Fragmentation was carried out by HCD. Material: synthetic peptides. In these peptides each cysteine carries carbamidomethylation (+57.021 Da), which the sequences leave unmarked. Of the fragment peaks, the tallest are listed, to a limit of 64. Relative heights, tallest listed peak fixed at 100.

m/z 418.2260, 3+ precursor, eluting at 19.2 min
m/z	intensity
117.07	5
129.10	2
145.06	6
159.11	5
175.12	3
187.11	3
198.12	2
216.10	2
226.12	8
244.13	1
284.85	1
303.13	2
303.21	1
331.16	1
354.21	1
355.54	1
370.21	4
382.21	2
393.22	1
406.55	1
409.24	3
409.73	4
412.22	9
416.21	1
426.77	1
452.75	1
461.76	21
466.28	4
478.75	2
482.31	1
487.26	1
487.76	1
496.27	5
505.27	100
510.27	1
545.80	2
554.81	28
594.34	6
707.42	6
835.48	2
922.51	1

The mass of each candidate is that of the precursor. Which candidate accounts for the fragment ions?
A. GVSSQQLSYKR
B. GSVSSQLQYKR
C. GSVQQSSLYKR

Choose B, GSVSSQLQYKR. How many b and y ions does each candidate match? 8 for A, 14 for B and 7 for C.

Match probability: 99%
Explained peaks:
- y1, 175.12
- y2, 303.21
- y3, 466.28
- y4, 594.34
- y5, 707.42
- y5++, 354.21
- y6, 835.48
- y7, 922.51
- y7++, 461.76
- y8++, 505.27
- y9++, 554.81
- y9+++, 370.21
- b2, 145.06
- b3, 244.13
- b4, 331.16
- y6-NH3++, 409.73
- y7-H2O++, 452.75
- y8-H2O++, 496.27
- y9-H2O++, 545.80
- b3-H2O, 226.12
- a2, 117.07
- prec-H2O+++, 412.22
- internal-SV-CO, 159.11
- internal-SV, 187.11
- internal-SQ, 216.10
- internal-SSQ, 303.13
- internal-SSQL, 416.21